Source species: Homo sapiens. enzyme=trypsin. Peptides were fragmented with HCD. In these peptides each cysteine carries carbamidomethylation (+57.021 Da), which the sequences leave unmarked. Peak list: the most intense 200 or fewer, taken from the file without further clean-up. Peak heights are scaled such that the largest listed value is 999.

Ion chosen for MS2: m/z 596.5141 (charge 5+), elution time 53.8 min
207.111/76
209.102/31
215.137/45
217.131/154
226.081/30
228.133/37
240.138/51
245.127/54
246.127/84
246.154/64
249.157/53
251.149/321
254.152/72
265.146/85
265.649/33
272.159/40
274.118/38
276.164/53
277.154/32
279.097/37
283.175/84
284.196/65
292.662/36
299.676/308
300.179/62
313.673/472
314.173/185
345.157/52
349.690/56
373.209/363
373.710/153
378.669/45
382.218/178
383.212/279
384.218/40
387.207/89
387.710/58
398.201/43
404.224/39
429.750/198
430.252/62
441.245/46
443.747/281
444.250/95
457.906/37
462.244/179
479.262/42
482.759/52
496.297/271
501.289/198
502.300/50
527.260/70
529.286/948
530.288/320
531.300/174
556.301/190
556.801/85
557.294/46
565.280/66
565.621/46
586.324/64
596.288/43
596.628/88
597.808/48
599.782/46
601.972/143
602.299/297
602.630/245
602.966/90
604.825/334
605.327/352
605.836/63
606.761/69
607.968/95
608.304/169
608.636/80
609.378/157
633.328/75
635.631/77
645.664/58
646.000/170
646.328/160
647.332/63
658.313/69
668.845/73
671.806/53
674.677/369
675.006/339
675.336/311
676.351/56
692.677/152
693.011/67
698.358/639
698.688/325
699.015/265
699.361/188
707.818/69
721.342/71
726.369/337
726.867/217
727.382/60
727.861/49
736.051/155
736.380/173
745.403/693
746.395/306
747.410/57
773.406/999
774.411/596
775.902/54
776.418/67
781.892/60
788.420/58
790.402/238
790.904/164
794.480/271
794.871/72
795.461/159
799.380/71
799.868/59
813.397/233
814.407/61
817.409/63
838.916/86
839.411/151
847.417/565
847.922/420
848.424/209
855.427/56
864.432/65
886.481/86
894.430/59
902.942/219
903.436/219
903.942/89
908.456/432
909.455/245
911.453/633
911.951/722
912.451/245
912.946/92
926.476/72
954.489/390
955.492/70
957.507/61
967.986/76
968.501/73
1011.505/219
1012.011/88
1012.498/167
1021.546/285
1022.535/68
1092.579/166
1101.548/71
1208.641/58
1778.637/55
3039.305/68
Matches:
1. PRQFPFLASIQNQGRHFCGGALIHAR, 0.99
PTMs: only the fixed ones | Chemical formula: C133H204N44O33S | Explained intensity: 58% | Bonds covered: 17 of 25 | From protein: Azurocidin (AZU1, P20160) | Residues: 35-60 | Order not shown by the fragments: P1-Q3, G14-H16, C18-A21, A25-R26
What each peak is: HA internal = 209.10, FP-CO internal = 217.13, y(4)-NH3++ = 240.14, FP internal = 245.13, y(2) = 246.15, IH internal = 251.15, b(4)++ = 265.15, b(4)++ iso1 = 265.65, LAS internal = 272.16, b(5)++ = 313.67, b(5)++ iso1 = 314.17, b(3) = 382.22, y(3) = 383.21, y(3) iso1 = 384.22, b(6)++ = 387.21, b(6)++ iso1 = 387.71, b(7)++ = 443.75, b(7)++ iso1 = 444.25, b(8)++ = 479.26, y(4) = 496.30, a(4) = 501.29, y(14)+++ = 527.26, b(4) = 529.29, b(4) iso1 = 530.29, y(15)+++ = 565.28, y(16)+++ = 607.97, y(16)+++ iso1 = 608.30, y(16)+++ iso2 = 608.64, y(5) = 609.38, y(17)+++ = 645.66, y(18)+++ = 674.68, y(18)+++ iso1 = 675.01, y(18)+++ iso2 = 675.34, y(19)+++ = 698.36, y(19)+++ iso1 = 698.69, y(13)++ = 726.37, y(13)++ iso1 = 726.87, y(20)+++ = 736.05, y(20)+++ iso1 = 736.38, b(6) = 773.41, b(6) iso1 = 774.41, y(14)-NH3++ = 781.89, y(14)++ = 790.40, y(14)++ iso1 = 790.90, y(22)+++ = 817.41, y(15)-NH3++ = 838.92, y(15)-NH3++ iso1 = 839.41, y(15)++ = 847.42, y(15)++ iso1 = 847.92, y(15)++ iso2 = 848.42, b(7) = 886.48, y(16)-NH3++ = 902.94, y(16)-NH3++ iso1 = 903.44, y(16)-NH3++ iso2 = 903.94, y(16)++ = 911.45, y(16)++ iso1 = 911.95, y(16)++ iso2 = 912.45, y(16)++ iso3 = 912.95, y(9) = 954.49, y(9) iso1 = 955.49, y(17)++ = 967.99, y(18)++ = 1011.51, y(18)++ iso1 = 1012.01, y(10) = 1101.55